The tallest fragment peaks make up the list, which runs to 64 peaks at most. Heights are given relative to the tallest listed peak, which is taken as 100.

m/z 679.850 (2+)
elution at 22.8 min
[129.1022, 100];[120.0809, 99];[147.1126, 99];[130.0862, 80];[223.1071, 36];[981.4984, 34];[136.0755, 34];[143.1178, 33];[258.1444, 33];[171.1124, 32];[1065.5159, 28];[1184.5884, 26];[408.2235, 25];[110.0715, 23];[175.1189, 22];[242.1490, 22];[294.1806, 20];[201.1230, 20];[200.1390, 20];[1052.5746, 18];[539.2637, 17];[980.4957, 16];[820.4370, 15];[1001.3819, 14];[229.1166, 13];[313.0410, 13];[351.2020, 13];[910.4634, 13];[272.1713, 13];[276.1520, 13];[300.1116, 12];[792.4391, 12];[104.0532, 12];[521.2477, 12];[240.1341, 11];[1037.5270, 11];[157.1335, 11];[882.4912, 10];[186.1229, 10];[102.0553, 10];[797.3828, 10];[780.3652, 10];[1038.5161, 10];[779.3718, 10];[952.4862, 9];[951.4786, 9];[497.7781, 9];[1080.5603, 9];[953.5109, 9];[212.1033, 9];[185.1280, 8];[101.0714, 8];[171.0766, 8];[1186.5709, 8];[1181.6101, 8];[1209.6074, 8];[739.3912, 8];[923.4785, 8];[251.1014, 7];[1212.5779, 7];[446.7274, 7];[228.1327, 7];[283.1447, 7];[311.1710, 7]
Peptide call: SYNRVTVMGGFK (secure, 99%)
Modifications: none; Chemical formula: C60H95N17O17S; From protein: Glycoprotein hormones alpha chain (CGA, P01215); Precursor neutral mass: 1357.685 Da; Stretches of unproven order: S1-Y2, T6-V7
Fragment matches: y(1)-H2O (129.1022); F immonium (120.0809); y(1) (147.1126); y(1)-NH3 (130.0862); a(2) (223.1071); Y immonium (136.0755); b(10) (1065.5159); a(11) (1184.5884); y(4) (408.2235); y(2) (294.1806); internal-VT (201.1230); y(5) (539.2637); b(7) (820.4370); y(3) (351.2020); a(7) (792.4391); M immonium (104.0532); b(4) (521.2477); b(8) M+1 (952.4862); b(8) (951.4786); y(9)^2 (497.7781); y(7) (739.3912); a(8) (923.4785); b(2) (251.1014); b(11) (1212.5779)

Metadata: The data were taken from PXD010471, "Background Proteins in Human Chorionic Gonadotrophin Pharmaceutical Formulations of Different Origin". Material from Homo sapiens was analysed. Digestion protease: trypsin. Data were collected with HCD fragmentation on Q Exactive.